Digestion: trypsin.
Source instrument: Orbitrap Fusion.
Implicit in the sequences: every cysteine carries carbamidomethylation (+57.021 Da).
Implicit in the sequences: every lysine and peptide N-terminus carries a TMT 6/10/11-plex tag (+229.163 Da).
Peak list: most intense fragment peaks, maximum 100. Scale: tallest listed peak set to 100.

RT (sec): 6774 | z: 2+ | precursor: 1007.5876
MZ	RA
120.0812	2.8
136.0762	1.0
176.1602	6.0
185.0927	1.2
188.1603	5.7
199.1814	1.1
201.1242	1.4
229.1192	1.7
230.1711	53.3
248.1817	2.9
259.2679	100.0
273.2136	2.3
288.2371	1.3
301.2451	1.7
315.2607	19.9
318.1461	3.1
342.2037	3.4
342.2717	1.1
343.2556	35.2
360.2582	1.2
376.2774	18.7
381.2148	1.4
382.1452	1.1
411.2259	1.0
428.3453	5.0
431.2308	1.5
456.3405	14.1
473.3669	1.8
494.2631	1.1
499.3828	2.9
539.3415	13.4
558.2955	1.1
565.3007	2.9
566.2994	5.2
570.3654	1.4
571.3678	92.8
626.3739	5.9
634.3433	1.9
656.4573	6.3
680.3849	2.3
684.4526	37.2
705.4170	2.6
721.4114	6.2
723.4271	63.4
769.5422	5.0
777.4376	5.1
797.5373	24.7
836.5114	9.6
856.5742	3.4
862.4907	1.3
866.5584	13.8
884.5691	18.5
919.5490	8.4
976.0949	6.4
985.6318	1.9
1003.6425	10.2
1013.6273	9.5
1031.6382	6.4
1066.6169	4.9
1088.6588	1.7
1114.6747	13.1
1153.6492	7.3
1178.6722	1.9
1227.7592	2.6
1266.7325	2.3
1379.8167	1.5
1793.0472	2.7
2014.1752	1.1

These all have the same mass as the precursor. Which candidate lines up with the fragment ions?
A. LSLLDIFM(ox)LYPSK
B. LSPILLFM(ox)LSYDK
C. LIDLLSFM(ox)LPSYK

Select C (LIDLLSFM(ox)LPSYK). Per candidate, the matched b and y ions number 8 for A, 2 for B and 13 for C.

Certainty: 99%
Ions assigned:
376.28	y1
539.34	y2
626.37	y3
723.43	y4
836.51	y5
343.26	b1
456.34	b2
571.37	b3
684.45	b4
797.54	b5
884.57	b6
1031.64	b7
1178.67	b8
705.42	y4-H2O
919.55	y6-CH4SO
1066.62	y7-CH4SO
1153.65	y8-CH4SO
1266.73	y9-CH4SO
1379.82	y10-CH4SO
866.56	b6-H2O
1013.63	b7-H2O
1114.67	b8-CH4SO
1227.76	b9-CH4SO
315.26	a1
428.35	a2
656.46	a4
769.54	a5
856.57	a6
1003.64	a7
2014.18	prec
185.09	PS internal
201.12	LS internal
229.12	ID internal
342.20	IDL internal
382.15	SFM(ox) internal
120.08	imm. F
136.08	imm. Y
230.17	whole tag